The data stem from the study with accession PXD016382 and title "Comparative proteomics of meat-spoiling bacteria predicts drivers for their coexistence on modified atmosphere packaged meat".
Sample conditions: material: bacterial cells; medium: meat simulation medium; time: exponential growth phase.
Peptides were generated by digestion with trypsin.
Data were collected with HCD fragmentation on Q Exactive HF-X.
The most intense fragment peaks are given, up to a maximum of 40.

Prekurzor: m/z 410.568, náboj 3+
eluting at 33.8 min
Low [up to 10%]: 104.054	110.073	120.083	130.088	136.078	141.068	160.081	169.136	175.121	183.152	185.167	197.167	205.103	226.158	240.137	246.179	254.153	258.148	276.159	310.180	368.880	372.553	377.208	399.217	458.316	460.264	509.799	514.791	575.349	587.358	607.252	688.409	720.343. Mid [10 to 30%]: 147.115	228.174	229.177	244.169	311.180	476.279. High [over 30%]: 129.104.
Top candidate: NPVTDKVSLEK
Est. probability: 90%
Monoisotopic mass: 1228.6663 Da; Intensity explained: 41%; Bond coverage: 7 of 10; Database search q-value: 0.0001; Neutral mass: 1228.682 Da; Stretches of unproven order: T4-K6, S8-L9
Fragment annotation: 129.10 = y1-H2O+, 130.09 = y1-NH3+, 147.12 = y1+, 258.15 = y2-H2O+, 276.16 = y2+, 372.55 = y10+++, 460.26 = y8++, 476.28 = y4+, 509.80 = y9++, 575.35 = y5+